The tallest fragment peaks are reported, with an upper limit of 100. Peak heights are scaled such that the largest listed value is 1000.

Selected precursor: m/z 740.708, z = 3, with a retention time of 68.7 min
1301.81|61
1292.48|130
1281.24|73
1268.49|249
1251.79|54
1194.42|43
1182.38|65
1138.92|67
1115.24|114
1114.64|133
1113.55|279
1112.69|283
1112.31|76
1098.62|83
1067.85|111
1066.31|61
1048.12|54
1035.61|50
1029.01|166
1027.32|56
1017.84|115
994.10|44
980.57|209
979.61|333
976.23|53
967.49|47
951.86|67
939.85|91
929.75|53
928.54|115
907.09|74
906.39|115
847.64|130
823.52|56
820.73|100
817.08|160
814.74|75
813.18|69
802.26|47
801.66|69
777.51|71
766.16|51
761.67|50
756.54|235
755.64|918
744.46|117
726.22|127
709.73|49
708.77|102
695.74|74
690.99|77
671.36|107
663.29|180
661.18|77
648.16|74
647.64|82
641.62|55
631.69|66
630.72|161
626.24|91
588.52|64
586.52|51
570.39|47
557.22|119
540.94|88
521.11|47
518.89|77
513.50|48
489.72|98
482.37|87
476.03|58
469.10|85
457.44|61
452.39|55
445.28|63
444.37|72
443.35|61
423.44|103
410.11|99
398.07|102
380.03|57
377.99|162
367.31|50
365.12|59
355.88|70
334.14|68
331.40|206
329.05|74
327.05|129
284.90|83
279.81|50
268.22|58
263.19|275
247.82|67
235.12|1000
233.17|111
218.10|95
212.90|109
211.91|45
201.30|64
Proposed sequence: YVFWDPYHPSEAANVIIAK
Assignment confidence: very high
Alternative assignments: n/a
Calculated monoisotopic mass: 2219.1051 Da
Bond coverage: 9 of 18
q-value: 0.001
Measured neutral mass: 2219.102 Da
Order taken from the database: Y1-V2, P6-H8, P9-S10, E11-V15, A18-K19
Marked peaks: 235.12 a2 | 755.64 y14++ | 979.61 y17++ | 1112.69 y11 | 263.19 b2 | 331.40 y3 | 1292.48 b10 | 557.22 y11++ | 906.39 y16++ | 928.54 y9 | 410.11 b3 | 218.10 y2 | 444.37 y4 | 813.18 y15++

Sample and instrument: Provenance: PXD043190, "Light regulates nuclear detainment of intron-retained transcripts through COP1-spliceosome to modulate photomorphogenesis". Source organism: Arabidopsis thaliana. Recorded for this sample: genotype: DCS6 overexpression (YFP tag); treatment: immunoprecipitation bait DCS6 (YFP tag). The protease here was trypsin. Spectra from Orbitrap Fusion, fragmentation method HCD. Fragment m/z values are accurate only to about 0.5.